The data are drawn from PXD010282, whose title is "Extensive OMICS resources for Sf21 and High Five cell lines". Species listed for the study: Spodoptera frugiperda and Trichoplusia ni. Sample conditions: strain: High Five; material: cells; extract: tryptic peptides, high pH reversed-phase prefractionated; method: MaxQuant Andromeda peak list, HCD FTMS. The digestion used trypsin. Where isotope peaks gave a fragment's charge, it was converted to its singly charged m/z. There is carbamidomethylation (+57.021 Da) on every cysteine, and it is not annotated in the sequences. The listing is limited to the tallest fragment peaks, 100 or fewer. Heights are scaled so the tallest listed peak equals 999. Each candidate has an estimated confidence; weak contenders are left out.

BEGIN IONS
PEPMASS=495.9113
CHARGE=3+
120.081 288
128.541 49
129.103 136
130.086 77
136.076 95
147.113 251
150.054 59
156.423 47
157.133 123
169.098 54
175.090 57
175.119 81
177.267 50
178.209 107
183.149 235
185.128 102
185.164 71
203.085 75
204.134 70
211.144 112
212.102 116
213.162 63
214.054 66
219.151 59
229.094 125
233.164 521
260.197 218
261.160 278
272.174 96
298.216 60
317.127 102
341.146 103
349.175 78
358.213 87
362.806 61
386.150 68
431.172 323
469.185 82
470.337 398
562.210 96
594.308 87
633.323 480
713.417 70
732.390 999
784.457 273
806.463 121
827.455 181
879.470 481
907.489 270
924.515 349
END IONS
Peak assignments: [(147.11, "y1"), (260.20, "y2"), (470.34, "y4"), (713.42, "y6"), (827.46, "y7"), (924.52, "y8"), (203.09, "b2"), (317.13, "b3"), (431.17, "b4"), (562.21, "b5"), (129.10, "y1-H2O"), (130.09, "y1-NH3"), (907.49, "y8-NH3"), (633.32, "y11-H2O²⁺"), (175.09, "a2"), (341.15, "internal NEP")]
ID: MANNMPNNEPILK (prob. 99%)
Chemical formula: C62H104N18O20S2
Calculated mass: 1484.7116 Da
Share of listed intensity explained: 38%
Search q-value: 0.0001
Protein match: Eukaryotic translation initiation factor 4 gamma 3 isoform X1 (LOC113495640, A0A7E5VPR5)
Protein positions: 787-799